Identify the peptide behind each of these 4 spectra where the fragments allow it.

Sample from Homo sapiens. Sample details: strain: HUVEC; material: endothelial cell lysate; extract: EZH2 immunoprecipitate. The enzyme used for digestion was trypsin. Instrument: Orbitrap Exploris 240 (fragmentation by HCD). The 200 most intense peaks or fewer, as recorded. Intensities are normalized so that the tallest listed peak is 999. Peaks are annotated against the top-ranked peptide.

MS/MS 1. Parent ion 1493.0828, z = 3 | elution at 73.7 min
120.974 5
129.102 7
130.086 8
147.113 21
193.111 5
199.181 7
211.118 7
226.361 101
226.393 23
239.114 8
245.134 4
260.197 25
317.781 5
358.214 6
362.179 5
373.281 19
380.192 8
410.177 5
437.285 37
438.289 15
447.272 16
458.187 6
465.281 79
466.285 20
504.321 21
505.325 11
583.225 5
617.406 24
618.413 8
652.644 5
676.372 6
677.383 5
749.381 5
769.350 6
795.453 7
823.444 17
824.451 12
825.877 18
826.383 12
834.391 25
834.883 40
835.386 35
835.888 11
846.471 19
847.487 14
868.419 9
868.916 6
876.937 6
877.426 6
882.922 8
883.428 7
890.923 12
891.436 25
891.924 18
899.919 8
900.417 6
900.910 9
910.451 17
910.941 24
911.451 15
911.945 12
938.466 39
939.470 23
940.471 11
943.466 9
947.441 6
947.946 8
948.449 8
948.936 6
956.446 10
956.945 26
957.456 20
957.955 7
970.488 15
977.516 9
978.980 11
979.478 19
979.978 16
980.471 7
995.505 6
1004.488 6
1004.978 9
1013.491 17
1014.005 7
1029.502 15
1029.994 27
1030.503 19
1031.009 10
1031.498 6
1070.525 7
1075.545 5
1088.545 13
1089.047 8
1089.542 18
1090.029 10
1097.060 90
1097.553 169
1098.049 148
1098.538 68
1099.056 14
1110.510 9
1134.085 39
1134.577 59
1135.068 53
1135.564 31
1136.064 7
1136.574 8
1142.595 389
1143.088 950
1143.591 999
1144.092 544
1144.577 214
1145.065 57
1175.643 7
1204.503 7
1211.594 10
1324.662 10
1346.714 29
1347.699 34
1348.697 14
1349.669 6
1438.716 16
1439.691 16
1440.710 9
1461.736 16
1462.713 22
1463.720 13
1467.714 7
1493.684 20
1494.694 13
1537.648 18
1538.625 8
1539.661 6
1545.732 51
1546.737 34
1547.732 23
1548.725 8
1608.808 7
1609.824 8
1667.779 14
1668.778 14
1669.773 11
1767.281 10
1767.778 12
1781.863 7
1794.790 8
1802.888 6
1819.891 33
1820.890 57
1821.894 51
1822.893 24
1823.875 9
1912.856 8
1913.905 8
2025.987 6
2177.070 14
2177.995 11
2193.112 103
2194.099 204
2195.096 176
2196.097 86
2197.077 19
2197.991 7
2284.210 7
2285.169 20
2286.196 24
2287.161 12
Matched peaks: 129.10 y1-18, 130.09 y1-17, 147.11 y1, 211.12 int(TH-28), 239.11 int(TH), 245.13 int(IM), 260.20 y2, 358.21 y6-17^2, 373.28 y3, 458.19 int(LDND), 465.28 int(IITH), 466.29 int(IITH)+i, 504.32 y4, 505.33 y4+i, 617.41 y5, 618.41 y5+i, 846.47 y7, 910.94 y16^2, 911.45 y16^2+i, 911.95 y16^2+2i, 979.48 y17^2, 979.98 y17^2+i, 1029.99 y18^2, 1030.50 y18^2+i, 1031.01 y18^2+2i, 1088.55 b20-17^2, 1089.05 b20-17^2+i, 1089.54 b20-17^2+2i, 1097.06 b20^2, 1097.55 b20^2+i, 1098.05 b20^2+2i, 1134.09 y20-18^2, 1134.58 y20-17^2, 1143.09 y20^2, 1143.59 y20^2+i, 1144.09 y20^2+2i, 1144.58 b21-18^2, 1175.64 y10, 1347.70 y12, 1348.70 y12+i, 1462.71 y13, 1463.72 y13+i, 1802.89 y16-18, 1820.89 y16, 1821.89 y16+i, 1822.89 y16+2i, 2193.11 b20, 2194.10 b20+i, 2195.10 b20+2i, 2196.10 b20+3i, 2285.17 y20
Best candidate: LGEHNIDVLEGNEQFINAAKIITHPNFN(+0.98)GN(+0.98)TLDNDIMLIK, 20%; LGEHNIDVLEGNEQFINAAKIITHPN(+0.98)FN(+0.98)GNTLDNDIMLIK, 20%; LGEHN(+0.98)IDVLEGNEQFINAAKIITHPNFN(+0.98)GNTLDNDIMLIK, 10%; LGEHNIDVLEGN(+0.98)EQFINAAKIITHPNFN(+0.98)GNTLDNDIMLIK, 10%

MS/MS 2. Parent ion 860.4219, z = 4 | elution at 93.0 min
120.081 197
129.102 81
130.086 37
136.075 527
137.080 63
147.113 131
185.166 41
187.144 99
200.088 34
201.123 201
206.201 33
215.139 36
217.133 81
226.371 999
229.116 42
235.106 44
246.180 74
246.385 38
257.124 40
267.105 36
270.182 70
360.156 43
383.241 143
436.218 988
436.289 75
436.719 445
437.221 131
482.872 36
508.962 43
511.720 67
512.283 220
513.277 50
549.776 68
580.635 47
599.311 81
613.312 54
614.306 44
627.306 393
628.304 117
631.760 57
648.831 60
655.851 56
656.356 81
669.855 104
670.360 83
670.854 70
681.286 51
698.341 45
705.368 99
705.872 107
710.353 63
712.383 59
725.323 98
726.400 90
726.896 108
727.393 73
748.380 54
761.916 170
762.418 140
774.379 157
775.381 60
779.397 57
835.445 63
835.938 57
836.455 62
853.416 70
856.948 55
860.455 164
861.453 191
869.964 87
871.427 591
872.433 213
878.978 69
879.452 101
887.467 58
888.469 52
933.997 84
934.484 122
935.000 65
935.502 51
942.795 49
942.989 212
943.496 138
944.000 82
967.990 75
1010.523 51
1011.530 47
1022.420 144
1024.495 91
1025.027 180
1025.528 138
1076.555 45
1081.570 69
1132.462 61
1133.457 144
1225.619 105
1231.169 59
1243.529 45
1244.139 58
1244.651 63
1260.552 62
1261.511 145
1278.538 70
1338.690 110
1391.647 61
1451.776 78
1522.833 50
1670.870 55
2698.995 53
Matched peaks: 120.08 immonium F, 129.10 y1-18, 130.09 y1-17, 136.08 immonium Y, 137.08 immonium Y+i, 147.11 y1, 201.12 a2, 229.12 b2, 235.11 int(FS), 246.18 y2, 257.12 int(QQ), 270.18 int(GLV), 360.16 int(PFD), 383.24 y3, 436.22 y7^2, 436.72 y7^2+i, 437.22 y7^2+2i, 511.72 y8^2, 512.28 y4, 613.31 b11^2, 627.31 y5, 628.30 y5+i, 669.86 b12^2, 670.36 b12^2+i, 681.29 b6, 725.32 int(PFDEHV), 726.40 b13^2, 726.90 b13^2+i, 727.39 b13^2+2i, 761.92 b14^2, 762.42 b14^2+i, 774.38 y6, 775.38 y6+i, 835.45 b15^2, 853.42 y7-18, 869.96 b16-18^2, 871.43 y7, 872.43 y7+i, 878.98 b16^2, 934.00 b17-18^2, 934.48 b17-17^2, 942.99 b17^2, 943.50 b17^2+i, 944.00 b17^2+2i, 1022.42 y8, 1132.46 y9-18, 1133.46 y9-17, 1225.62 b11, 1260.55 y10-18, 1261.51 y10-17, 1278.54 y10, 1338.69 b12, 1391.65 y11, 1451.78 b13, 1522.83 b14
Best candidate: DLGEEHFKGLVLIAFSQYLQQC(+47.98)PFDEHVK, 90%
Mods: trioxidation on C22
Formula: C156H232N38O48S
Theoretical neutral mass: 3437.6602 Da
Matched intensity: 64%

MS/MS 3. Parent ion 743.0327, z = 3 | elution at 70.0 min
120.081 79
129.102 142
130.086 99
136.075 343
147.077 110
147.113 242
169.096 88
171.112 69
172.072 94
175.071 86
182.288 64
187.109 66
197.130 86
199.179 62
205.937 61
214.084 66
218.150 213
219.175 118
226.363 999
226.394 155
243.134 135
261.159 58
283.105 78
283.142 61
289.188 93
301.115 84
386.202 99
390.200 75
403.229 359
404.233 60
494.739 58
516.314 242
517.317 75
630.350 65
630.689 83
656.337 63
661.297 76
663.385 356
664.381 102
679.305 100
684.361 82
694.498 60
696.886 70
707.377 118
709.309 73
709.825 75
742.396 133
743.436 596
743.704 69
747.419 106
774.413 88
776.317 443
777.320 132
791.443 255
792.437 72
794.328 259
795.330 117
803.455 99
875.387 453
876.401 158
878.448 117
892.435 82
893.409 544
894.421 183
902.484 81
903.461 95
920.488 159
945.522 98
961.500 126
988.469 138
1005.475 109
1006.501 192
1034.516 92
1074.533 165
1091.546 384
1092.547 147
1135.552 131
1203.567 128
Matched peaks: 120.08 immonium F, 129.10 y1-18, 130.09 y1-17, 147.11 y1, 171.11 b2, 218.15 y2, 283.11 int(EGN-18), 289.19 y3, 301.12 int(EGN), 386.20 y4-17, 403.23 y4, 404.23 y4+i, 516.31 y5, 517.32 y5+i, 663.39 y6, 709.83 b13-17^2, 774.41 y7-17, 791.44 y7, 876.40 b8-17, 902.48 y8-18, 903.46 y8-17, 920.49 y8, 1006.50 b9, 1034.52 y9, 1074.53 y10-17, 1091.55 y10, 1092.55 y10+i, 1135.55 b10, 1203.57 y11-17
Best candidate: LGEHN(+0.98)IEVLEGNEQFINAAK with an M+1 precursor, 60%; LGEHN(+0.98)IEVLEGN(+0.98)EQFINAAK, 30%

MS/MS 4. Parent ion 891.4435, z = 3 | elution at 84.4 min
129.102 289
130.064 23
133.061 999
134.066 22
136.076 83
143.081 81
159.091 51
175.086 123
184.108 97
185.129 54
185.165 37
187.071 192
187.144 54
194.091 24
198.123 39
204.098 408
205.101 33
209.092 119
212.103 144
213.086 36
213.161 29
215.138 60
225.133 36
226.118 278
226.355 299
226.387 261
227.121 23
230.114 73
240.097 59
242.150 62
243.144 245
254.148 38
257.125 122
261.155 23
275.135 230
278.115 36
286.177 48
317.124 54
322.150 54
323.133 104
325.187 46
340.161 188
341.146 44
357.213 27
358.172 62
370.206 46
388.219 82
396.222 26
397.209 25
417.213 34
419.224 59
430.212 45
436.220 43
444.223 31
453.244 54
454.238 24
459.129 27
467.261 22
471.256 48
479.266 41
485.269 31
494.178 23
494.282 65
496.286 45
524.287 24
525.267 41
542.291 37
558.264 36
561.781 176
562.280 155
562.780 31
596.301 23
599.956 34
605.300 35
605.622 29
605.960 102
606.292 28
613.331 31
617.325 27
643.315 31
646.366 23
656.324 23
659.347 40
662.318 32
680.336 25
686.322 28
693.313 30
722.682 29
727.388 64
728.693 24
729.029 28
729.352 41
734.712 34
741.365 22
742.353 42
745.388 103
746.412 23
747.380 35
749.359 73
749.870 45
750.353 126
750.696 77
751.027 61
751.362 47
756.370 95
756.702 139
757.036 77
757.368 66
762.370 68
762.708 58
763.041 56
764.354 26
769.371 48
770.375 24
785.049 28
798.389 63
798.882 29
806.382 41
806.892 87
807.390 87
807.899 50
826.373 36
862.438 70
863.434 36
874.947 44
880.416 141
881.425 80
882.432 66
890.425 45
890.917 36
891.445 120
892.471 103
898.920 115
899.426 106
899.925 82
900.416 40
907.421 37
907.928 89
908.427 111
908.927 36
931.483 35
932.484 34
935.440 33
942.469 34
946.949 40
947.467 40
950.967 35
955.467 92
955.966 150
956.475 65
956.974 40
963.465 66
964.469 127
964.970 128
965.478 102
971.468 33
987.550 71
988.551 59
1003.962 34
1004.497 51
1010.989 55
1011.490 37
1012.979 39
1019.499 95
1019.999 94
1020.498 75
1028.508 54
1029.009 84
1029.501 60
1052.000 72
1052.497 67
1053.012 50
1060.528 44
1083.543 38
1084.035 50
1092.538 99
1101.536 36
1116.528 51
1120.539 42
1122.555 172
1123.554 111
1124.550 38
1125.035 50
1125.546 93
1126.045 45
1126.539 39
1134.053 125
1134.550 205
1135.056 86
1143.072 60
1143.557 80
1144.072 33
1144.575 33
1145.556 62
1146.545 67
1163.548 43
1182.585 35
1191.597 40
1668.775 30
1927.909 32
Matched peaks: 133.06 y1, 134.07 y1+i, 136.08 immonium Y, 143.08 int(AA), 159.09 immonium W, 185.13 int(IA), 187.07 y2-17, 187.14 int(TI-28), 204.10 y2, 205.10 y2+i, 212.10 int(QT-18), 215.14 int(TI), 225.13 b2-18, 226.12 b2-17, 227.12 b2-17+i, 230.11 int(QT), 242.15 int(IQ), 243.14 b2, 254.15 int(PGV), 257.13 y3-18, 275.14 y3, 278.12 int(NY), 286.18 int(TIA), 340.16 int(QQT-18), 357.21 int(TIAA), 358.17 int(QQT), 370.21 y4-18, 388.22 y4, 417.21 int(PGVY), 471.26 y5-18, 479.27 b5-17, 494.28 b9^2, 496.29 b5, 617.33 y6, 659.35 b6, 745.39 y7, 749.36 b13-17^2, 806.38 b14-17^2, 891.45 p^3, 898.92 b15-18^2, 899.43 b15-18^2+i, 899.93 b15-18^2+2i, 907.93 b15^2, 908.43 b15^2+i, 908.93 b15^2+2i, 955.47 b16-18^2, 955.97 b16-17^2, 956.48 b16-17^2+i, 956.97 b16-17^2+2i, 964.47 b16^2, 964.97 b16^2+i, 965.48 b16^2+2i, 987.55 b9, 988.55 b9+i, 1019.50 b17-18^2, 1020.00 b17-18^2+i, 1020.50 b17-18^2+2i, 1028.51 b17^2, 1029.01 b17^2+i, 1029.50 b17^2+2i, 1092.54 b18^2, 1120.54 b10-18, 1134.05 b19-18^2, 1134.55 b19-17^2, 1135.06 b19-17^2+i
Best candidate: NKPGVYTKVC(+47.98)NYVNWIQQTIAAN, 85%
Mods: trioxidation on C10
Formula: C118H182N32O37S
Theoretical neutral mass: 2671.3064 Da
Matched intensity: 47%